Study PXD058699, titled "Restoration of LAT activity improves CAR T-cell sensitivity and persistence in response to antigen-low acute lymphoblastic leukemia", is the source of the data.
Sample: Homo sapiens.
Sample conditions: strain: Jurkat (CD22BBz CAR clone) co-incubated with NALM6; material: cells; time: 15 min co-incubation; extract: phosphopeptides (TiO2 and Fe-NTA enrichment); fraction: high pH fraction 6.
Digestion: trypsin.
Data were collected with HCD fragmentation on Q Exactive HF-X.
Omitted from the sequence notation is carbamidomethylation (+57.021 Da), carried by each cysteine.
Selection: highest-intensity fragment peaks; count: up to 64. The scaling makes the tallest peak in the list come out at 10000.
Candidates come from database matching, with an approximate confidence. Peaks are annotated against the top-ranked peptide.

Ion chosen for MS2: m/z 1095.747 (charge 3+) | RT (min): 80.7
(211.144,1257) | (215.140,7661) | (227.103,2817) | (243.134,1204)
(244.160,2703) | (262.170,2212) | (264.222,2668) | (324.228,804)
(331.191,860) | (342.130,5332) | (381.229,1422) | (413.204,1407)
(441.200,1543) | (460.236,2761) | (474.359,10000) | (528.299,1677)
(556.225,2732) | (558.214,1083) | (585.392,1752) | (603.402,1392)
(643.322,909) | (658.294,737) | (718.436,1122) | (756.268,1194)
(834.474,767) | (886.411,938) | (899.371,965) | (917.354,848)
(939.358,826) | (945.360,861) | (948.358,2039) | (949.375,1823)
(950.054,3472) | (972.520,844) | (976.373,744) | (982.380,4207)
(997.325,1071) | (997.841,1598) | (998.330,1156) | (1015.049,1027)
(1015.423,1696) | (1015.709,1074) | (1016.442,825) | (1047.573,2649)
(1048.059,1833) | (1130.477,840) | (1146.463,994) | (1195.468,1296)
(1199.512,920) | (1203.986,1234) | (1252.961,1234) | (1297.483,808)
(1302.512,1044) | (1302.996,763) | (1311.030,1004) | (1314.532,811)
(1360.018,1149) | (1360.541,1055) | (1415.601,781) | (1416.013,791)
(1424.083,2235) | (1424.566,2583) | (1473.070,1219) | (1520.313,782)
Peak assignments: 215.14 a2, 243.13 b2, 262.17 y2-H2O, 342.13 int PED, 381.23 y3, 441.20 int PEDV, 528.30 y4, 556.23 int PEDVD, 558.21 int EK[Label:2H(4)]ES[Phospho], 643.32 y5, 886.41 y7, 1130.48 y9, 1195.47 y19-H3PO4^2, 1199.51 y10-H3PO4, 1252.96 y20-H3PO4^2, 1297.48 y10, 1302.51 y21-H3PO4^2, 1314.53 y11-H3PO4, 1360.02 y22-H3PO4^2, 1473.07 y24-H3PO4^2
Ranking:
* EIPEDVDMEEEK[Label:2H(4)]ES[Phospho]EDS[Phospho]DEENDFTEK[Label:2H(4)], fairly high, 90%
PTMs: a SILAC label on K12, phosphorylation on S14, phosphorylation on S17 and a SILAC label on K26
Elemental formula: C126H183[2H]8N29O67P2S
Matched intensity: 33%
Cleavages seen: 7 of 25
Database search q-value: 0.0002
Source protein: WD repeat-containing protein 75 (WDR75, Q8IWA0)
Residues: 766-791
Residues the ladder does not order: E1-I2, P3-D16, D18-E19, E20-N21, T24-K26